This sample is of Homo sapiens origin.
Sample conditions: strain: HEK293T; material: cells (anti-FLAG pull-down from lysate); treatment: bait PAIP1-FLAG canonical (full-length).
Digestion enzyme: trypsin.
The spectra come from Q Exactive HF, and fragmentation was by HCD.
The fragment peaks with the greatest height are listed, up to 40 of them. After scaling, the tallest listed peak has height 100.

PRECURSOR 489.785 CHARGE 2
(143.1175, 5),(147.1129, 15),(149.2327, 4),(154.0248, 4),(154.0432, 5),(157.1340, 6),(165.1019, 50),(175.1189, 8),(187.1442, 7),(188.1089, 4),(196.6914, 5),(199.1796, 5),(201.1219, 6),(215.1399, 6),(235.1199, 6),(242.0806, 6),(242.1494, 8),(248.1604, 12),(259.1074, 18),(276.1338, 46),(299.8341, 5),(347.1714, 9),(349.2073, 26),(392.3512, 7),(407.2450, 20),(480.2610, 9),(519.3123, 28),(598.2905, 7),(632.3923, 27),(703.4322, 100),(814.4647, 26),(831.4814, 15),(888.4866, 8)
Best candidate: FQALGITTK
P(correct): 99%
Other possibilities: n/a
Chemical formula: C45H75N11O13
Bond coverage: 7 of 8
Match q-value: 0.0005
Observed mass: 977.555 Da
Termini: one end was not made by the enzyme
Order not fixed by the main ion series: G5-I6
Peak annotations:
ion	m/z
y7+	703.43
b2+	276.13
y5+	519.31
y6+	632.39
y3+	349.21
y8-NH3+	814.46
y8-H2O++	407.25
b2-NH3+	259.11
y1+	147.11
y8+	831.48
y2+	248.16
b3+	347.17
int(ALG)	242.15
int(IT-CO)	187.14
int(IT)	215.14